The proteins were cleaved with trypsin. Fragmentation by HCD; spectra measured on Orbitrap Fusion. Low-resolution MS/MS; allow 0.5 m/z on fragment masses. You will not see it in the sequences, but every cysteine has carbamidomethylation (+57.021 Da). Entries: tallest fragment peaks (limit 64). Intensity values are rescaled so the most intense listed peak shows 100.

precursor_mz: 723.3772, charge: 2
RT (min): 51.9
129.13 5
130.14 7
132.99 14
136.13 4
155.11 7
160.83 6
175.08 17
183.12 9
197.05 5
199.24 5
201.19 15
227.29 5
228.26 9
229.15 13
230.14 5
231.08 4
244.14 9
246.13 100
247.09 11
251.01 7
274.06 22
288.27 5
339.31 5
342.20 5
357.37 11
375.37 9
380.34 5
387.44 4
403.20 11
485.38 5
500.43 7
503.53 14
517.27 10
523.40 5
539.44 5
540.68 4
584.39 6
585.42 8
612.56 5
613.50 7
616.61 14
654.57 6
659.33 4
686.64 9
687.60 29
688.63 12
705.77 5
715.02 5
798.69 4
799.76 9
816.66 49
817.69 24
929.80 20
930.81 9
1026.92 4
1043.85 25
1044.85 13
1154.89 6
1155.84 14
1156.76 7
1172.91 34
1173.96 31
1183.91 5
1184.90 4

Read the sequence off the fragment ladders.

Neutral mass 1444.740 Da (precursor m/z 723.3772, 2+).

Beginning at water plus a proton (19.018), read the y ions from the C-terminus:
y1 175.08: +156.06 = R
y2 288.27: +113.19 = L/I
y4 503.53: +215.26 = a gap, perhaps K/Q + S, or N + T
y5 616.61: +113.08 = L/I
y6 687.60: +70.99 = A
y7 816.66: +129.06 = E
y8 929.80: +113.14 = L/I
y9 1043.85: +114.05 = N
y10 1172.91: +129.06 = E
Delta mass, final y ion to intact peptide (MH+): 272.84 = a gap, perhaps C(+57.02) + L/I, or S + W

b ions in order from the N-terminus, measured from a proton (1.007):
b2 274.06: +273.05 = a gap, perhaps C(+57.02) + L/I, or S + W
b3 403.20: +129.14 = E
b4 517.27: +114.07 = N

Reading, N- to C-terminus: [273.05 Da]ENLEAL[215.26 Da]LR (unresolved stretches are given as masses). Any L could be I.

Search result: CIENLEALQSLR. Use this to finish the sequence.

- C(+57.02)I: calculated 273.115, observed 273.05
- QS: calculated 215.091, observed 215.26
Peptide mass: 1444.734 Da (calculated).

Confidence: 99%
Fragment matches: 175.08 y1, 246.13 a2, 274.06 b2, 288.27 y2, 357.37 y3-H2O, 375.37 y3 or a3, 403.20 b3, 485.38 y4-H2O, 500.43 b4-NH3, 503.53 y4, 517.27 b4, 612.56 b5-H2O, 613.50 b5-NH3, 616.61 y5, 687.60 y6, 688.63 y6 M+1, 798.69 y7-H2O, 799.76 y7-NH3, 816.66 y7, 817.69 y7 M+1, 929.80 y8, 930.81 y8 M+1, 1043.85 y9, 1044.85 y9 M+1, 1154.89 y10-H2O, 1155.84 y10-NH3, 1156.76 y10-NH3 M+1, 1172.91 y10, 1173.96 y10 M+1